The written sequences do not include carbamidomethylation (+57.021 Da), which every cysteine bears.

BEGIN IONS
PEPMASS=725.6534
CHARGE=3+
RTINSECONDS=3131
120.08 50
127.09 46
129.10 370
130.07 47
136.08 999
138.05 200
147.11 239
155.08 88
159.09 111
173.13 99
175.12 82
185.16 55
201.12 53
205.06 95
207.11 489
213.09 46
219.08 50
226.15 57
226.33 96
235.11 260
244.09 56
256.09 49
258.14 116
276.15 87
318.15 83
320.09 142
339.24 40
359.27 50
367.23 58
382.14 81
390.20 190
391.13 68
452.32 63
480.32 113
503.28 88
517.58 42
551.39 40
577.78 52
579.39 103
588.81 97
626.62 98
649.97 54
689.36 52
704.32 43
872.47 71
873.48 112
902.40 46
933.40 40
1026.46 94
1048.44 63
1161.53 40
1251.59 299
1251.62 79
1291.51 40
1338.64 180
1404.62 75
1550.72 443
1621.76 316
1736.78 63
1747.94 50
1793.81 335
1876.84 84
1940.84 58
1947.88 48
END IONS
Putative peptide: YAM[+15.9949]GDAPDYDRSQWLNEK
Assignment confidence: 99%
PTMs: oxidation on M3; Chemical formula: C94H135N25O33S; Precursor mass error: +0.4 ppm; Explained intensity: 65%; Stretches of unproven order: Y1-A2, P7-D8, Y9-Q13
Peak labels: y1-18 129.10, Imm-Y 136.08, y1 147.11, Imm-W 159.09, int. M[+15.9949]G 205.06, a2 207.11, int. PD 213.09, int. AM[+15.9949] 219.08, b2 235.11, int. NE 244.09, y2-18 258.14, y2 276.15, b3-64 318.15, int. M[+15.9949]GD 320.09, b3 382.14, y3 390.20, int. AM[+15.9949]GD 391.13, y4 503.28, y5 689.36, p-64(3+) 704.32, y10 1338.64, y12 1550.72, y13 1621.76, y14 1736.78, y15 1793.81, y16-64 1876.84, y16 1940.84, y17-64 1947.88

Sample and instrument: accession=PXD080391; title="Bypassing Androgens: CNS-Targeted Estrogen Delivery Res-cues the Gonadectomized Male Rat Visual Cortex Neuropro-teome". Sampled organism(s): Rattus norvegicus. Experimental condition: strain: Brown Norway; material: visual cortex; treatment: orchiectomy. The peptides come from proteins digested with trypsin. Spectrometer: Orbitrap Exploris 480.